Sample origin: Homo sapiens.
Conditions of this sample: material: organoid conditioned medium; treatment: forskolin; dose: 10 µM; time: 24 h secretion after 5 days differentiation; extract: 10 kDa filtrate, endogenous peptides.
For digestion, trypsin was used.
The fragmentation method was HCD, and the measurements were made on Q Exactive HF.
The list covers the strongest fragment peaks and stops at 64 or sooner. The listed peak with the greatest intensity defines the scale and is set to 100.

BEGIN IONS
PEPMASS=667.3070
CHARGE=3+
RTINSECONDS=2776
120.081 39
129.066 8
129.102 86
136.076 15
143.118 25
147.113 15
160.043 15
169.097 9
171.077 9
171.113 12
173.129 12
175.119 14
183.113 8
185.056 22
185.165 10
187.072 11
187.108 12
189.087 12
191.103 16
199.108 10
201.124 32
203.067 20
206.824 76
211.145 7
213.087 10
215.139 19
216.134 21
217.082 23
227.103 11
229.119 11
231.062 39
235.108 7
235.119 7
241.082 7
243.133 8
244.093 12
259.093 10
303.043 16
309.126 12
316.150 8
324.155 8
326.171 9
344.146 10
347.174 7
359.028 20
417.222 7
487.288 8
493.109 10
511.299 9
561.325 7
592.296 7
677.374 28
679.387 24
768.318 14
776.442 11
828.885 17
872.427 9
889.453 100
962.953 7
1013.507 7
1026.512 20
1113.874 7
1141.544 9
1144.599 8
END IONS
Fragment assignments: 175.119 -> y(1) +R, 417.222 -> y(3) +QN, 677.374 -> y(5) +LF, 889.453 -> y(7) +PD, 1026.512 -> y(8) +H, 1141.544 -> y(9) +D, 828.885 -> y(14)^2+, 231.062 -> b(2) +DD, 344.146 -> b(3) +I, 872.427 -> y(7)-NH3, 203.067 -> a(2), 316.150 -> a(3), 326.171 -> int(PDL), 120.081 -> imm. F
Possible sequences:
1. DDISEADLDHPDLFQNR	99%
Modifications: none | Calculated monoisotopic mass: 1998.8919 Da | Precursor error: +3.6 ppm | Share of listed intensity explained: 31% | Cleavages seen: 8 of 16 | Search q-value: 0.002 | Source protein: Secretogranin-2 (SCG2, P13521) | Neutral mass: 1998.899 Da | Cleavage: one end was not made by the enzyme